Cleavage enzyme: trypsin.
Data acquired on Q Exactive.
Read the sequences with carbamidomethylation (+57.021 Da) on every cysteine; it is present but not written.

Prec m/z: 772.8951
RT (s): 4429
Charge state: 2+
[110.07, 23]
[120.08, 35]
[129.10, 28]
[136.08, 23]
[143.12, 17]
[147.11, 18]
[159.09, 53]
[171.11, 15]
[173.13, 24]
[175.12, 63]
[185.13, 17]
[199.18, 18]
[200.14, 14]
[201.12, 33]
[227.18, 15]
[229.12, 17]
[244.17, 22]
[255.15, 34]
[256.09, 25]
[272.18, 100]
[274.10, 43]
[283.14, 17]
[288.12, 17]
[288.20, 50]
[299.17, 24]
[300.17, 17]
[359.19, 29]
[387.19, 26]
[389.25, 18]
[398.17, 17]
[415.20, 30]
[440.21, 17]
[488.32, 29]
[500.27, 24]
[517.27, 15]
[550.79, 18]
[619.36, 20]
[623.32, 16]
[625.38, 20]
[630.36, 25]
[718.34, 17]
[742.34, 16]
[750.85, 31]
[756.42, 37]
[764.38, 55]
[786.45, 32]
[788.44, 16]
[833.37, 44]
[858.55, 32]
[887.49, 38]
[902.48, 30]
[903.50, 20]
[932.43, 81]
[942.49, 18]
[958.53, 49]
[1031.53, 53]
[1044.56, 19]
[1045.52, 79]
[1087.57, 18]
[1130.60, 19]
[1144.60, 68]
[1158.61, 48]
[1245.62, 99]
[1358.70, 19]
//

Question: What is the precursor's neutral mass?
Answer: The expression (m/z − 1.00728) × 2 evaluates to 1543.776 Da.

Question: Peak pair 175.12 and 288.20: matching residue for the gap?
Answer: The observed gap, 113.08, agrees with the residue mass of leucine or isoleucine (L/I), 113.08.

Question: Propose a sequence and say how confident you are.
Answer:
#1 WIDVENYHVTLR [firm]

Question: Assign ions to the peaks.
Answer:
m/z 110.07: imm(H)
m/z 136.08: imm(Y)
m/z 159.09: imm(W)
m/z 175.12: y1
m/z 272.18: a2
m/z 288.20: y2
m/z 300.17: b2
m/z 389.25: y3
m/z 415.20: b3
m/z 488.32: y4
m/z 623.32: y10(2+)
m/z 625.38: y5
m/z 764.38: prec-NH3(2+)
m/z 788.44: y6
m/z 902.48: y7
m/z 1031.53: y8
m/z 1130.60: y9
m/z 1245.62: y10
m/z 1358.70: y11
Further peaks fit a co-eluting peptide: ASDILIVDDEADIR [z=2] - b3 274.10, b4 387.19, b5 500.27, y6 718.34, y7 833.37, y8 932.43, y9 1045.52, y10 1158.61